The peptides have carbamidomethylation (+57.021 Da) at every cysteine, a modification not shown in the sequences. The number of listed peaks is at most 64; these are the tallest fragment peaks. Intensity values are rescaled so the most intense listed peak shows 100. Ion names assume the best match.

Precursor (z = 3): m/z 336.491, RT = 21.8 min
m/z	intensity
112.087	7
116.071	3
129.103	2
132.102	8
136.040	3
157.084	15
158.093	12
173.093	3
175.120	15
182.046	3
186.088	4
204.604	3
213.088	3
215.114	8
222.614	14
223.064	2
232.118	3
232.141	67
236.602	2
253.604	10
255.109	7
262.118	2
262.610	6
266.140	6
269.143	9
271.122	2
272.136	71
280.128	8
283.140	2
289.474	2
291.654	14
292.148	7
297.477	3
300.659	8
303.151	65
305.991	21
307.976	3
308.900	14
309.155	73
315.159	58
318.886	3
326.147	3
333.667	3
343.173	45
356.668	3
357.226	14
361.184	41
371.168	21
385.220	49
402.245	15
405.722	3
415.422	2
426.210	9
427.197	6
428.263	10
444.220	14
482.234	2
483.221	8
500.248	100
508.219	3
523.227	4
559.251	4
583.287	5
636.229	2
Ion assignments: 175.12 is y1 +R, 232.14 is y2 +G, 361.18 is y3 +E, 508.22 is y4 +M[Oxidation], 272.14 is b2 +RD, 385.22 is b3 +L, 500.25 is b4 +D, 158.09 is y1-17, 215.11 is y2-17, 343.17 is y3-18, 444.22 is y4-64, 559.25 is y5-64, 255.11 is b2-17, 482.23 is b4-18, 483.22 is b4-17, 583.29 is b5-64, 357.23 is a3, 315.16 is precursor-64^3+, 112.09 is imm R-17
Peptide matches:
1. RDLDM[Oxidation]EGR (prob. 99%)
Modified residues: oxidation on M5 | Elemental formula: C38H66N14O16S | Bonds covered: 6 of 7 | Protein's organism: Homo sapiens | Observed mass: 1006.451 Da

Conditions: Sample origin: Homo sapiens. Protease: trypsin. Note that fragmentation was by HCD.